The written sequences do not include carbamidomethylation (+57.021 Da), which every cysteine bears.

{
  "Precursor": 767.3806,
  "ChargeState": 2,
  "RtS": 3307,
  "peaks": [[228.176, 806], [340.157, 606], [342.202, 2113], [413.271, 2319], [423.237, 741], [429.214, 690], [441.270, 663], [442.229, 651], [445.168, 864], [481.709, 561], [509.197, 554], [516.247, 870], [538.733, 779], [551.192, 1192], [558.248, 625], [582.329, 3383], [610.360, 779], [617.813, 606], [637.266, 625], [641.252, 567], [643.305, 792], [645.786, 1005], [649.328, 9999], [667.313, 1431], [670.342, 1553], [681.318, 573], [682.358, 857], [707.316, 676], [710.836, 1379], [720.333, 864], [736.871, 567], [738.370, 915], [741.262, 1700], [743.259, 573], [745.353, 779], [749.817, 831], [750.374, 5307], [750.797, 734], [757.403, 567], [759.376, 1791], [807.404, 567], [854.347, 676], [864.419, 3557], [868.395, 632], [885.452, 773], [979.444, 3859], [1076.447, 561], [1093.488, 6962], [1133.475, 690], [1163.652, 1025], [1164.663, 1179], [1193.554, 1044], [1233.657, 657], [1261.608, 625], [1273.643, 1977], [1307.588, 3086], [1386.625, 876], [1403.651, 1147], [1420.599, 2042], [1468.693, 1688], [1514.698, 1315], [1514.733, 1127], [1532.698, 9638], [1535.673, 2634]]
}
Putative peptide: LLDVNDNTPEFTR
Conf.: very strong
Modified residues: none
Error: -0.3 ppm
Intensity explained: 45%
Cleavages seen: 9 of 12
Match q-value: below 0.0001
Precursor neutral mass: 1532.747 Da
Order not shown by the fragments: P9-E10, F11-R13
Matched peaks:
ion	m/z
y3	423.237
y5	649.328
y6	750.374
y7	864.419
y8	979.444
y9	1093.488
y11	1307.588
y12++	710.836
b3	342.202
b4	441.270
b6	670.342
y8-NH3++	481.709
y9-NH3	1076.447
y9-NH3++	538.733
y11-NH3++	645.786
y12-NH3	1403.651
b8-NH3	868.395
LDVN internal	442.229
NDNT internal	445.168

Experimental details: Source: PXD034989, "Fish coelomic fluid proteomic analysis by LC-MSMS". Proteolysis was carried out with trypsin. The experiment used timsTOF Pro as its mass spectrometer.